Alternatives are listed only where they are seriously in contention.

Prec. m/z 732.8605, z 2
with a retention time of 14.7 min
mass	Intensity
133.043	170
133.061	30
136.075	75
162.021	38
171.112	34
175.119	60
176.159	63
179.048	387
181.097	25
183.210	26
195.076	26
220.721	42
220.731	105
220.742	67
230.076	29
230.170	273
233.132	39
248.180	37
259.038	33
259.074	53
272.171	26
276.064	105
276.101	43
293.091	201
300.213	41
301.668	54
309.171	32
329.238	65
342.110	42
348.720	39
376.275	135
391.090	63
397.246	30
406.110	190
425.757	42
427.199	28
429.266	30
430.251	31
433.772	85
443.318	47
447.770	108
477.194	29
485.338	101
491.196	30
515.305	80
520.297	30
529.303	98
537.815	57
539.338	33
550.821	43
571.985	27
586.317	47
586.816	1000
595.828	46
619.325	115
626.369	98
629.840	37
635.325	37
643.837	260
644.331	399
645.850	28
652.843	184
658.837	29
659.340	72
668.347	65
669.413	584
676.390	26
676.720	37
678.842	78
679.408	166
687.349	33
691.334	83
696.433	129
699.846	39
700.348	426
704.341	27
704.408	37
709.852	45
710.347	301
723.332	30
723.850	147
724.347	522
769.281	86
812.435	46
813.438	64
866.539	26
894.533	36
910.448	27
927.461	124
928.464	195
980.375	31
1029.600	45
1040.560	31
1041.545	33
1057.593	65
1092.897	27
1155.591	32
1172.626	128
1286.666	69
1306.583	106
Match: (+229.16)-VRPNPTYDNC(+57.02)
Confidence in the match: firm, 99%
Modifications: a TMT 6/10/11-plex tag on the N-terminus and carbamidomethylation on C10
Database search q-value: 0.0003
Measured neutral mass: 1463.706 Da
Specificity: one end was not made by the enzyme
Annotated peaks:
m/z 133.043: C(cam) immonium
m/z 136.075: Y immonium
m/z 179.048: y1
m/z 230.076: internal DN
m/z 230.170: cleaved tag
m/z 276.064: y2-NH3
m/z 293.091: y2
m/z 329.238: b1
m/z 391.090: y3-NH3
m/z 397.246: b5 2+
m/z 447.770: b6 2+
m/z 477.194: internal PTYD
m/z 485.338: b2
m/z 520.297: b7-H2O 2+
m/z 529.303: b7 2+
m/z 586.816: b8 2+
m/z 635.325: b9-NH3 2+
m/z 643.837: b9 2+
m/z 679.408: b4-NH3
m/z 696.433: b4
m/z 723.850: precursor-H2O 2+
m/z 724.347: precursor-NH3 2+
m/z 769.281: y6
m/z 866.539: a6
m/z 894.533: b6
m/z 980.375: y8
m/z 1029.600: a7
m/z 1040.560: b7-NH3
m/z 1057.593: b7
m/z 1155.591: b8-NH3
m/z 1172.626: b8
m/z 1286.666: b9

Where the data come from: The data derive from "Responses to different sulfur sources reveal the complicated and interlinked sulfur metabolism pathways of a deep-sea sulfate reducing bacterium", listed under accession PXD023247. Source species: Oceanidesulfovibrio marinus. The sample: run type: fraction series; strain: CS1; material: cells. Proteins were digested with trypsin. Setup: Q Exactive Plus, HCD.